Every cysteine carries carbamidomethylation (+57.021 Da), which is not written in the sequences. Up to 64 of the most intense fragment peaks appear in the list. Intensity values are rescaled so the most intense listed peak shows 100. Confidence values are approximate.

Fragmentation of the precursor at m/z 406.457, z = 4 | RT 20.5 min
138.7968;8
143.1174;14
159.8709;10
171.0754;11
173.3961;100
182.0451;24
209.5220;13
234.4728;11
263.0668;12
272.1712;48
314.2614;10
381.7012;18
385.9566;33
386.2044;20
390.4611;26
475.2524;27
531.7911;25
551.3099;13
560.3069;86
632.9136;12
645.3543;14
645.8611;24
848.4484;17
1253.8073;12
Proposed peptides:
* DM[Oxidation]AGLGLARPHSEPR [90%]
Modified residues: oxidation on M2 | Calculated monoisotopic mass: 1621.7995 Da | Intensity explained: 36% | Cleavages seen: 6 of 14 | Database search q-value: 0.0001 | Organism: Ferrimicrobium acidiphilum | Measured neutral mass: 1621.799 Da | Order not fixed by the main ion series: D1-M2, G4-L5, A8-E13, P14-R15
Peak annotations: {"y2+ +PR": 272.17, "y8++": 475.25, "y9++ +L": 531.79, "y10++ +G": 560.31, "y12++ +GL": 645.35, "b2+ +DM[Oxidation]": 263.07}

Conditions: Origin (species): Ferrimicrobium acidiphilum DSM 19497. Conditions of this sample: run type: fraction series; strain: DSM 19497; material: cells; fraction: basic reverse phase fraction 08. Peptides were produced with trypsin as the protease. Data were collected with HCD fragmentation on Orbitrap Fusion.